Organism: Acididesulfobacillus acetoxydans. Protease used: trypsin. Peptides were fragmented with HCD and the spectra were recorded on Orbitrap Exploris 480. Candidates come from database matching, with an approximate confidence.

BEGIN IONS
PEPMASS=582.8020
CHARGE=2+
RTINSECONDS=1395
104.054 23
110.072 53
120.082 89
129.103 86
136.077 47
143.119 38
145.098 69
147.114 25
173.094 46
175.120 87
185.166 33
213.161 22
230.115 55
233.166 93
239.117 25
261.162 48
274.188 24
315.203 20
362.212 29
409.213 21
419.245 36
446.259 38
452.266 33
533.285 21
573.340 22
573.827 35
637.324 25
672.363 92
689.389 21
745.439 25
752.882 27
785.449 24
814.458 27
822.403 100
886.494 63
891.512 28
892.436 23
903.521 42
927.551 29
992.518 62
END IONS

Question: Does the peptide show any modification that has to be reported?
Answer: No, there is none to report.

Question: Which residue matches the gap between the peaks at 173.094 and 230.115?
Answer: The observed gap, 57.021, agrees with the residue mass of glycine (G), 57.021.

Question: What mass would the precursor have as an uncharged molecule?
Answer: Computed: 1163.589 Da. Method: (m/z − 1.00728) × 2.

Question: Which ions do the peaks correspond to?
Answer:
- y7, 822.403
- imm(F), 120.082
- y1-18, 129.103
- a2, 145.098
- y9, 992.518
- b3, 230.115
- b2, 173.094
- y1, 147.114
- y5, 637.324
- y3, 409.213

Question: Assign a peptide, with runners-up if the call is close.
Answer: TAGIGQIDFDK
Match confidence: 99%
Another precursor seems to contribute: FLTIGGRPFR (2+, m/z 582.34): y1 175.120, b2 261.162, b3 362.212, y3 419.245, y6 689.389, b7 745.439, y8 903.521